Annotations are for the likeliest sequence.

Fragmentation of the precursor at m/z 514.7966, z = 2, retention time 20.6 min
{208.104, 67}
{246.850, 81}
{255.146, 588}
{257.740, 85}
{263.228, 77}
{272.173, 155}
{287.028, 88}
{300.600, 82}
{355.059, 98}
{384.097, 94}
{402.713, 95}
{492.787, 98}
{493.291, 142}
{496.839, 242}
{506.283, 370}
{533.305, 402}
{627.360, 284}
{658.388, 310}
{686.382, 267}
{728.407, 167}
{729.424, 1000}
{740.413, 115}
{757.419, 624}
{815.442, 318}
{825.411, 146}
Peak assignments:
272.173	y2
728.407	y6
686.382	b6
757.419	b7
255.146	y2-NH3
658.388	a6
729.424	a7
506.283	p-NH3++
Likeliest peptide: TAKEKQAPR
Match probability: 90%
Chemical formula: C43H77N15O14 | Monoisotopic mass: 1027.5774 Da | Mass error: +1.2 ppm | Intensity explained: 58% | From protein: Androglobin (ADGB, Q8N7X0) | Protein positions: 1333-1341 | Precursor neutral mass: 1027.579 Da | Residues whose order the peaks leave open: T1-K3, E4-Q6, P8-R9

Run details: Organism: Homo sapiens. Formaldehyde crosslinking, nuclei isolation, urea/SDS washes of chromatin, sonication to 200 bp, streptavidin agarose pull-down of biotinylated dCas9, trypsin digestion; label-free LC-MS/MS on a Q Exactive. Recorded for this sample: strain: HEK293 stably expressing dCas9BAP and BirA; material: crosslinked chromatin; treatment: PSE guide RNA (G6); time: 24 h after guide transfection; extract: streptavidin pull-down of biotinylated dCas9. The digest was prepared with trypsin. These are HCD spectra acquired on Q Exactive.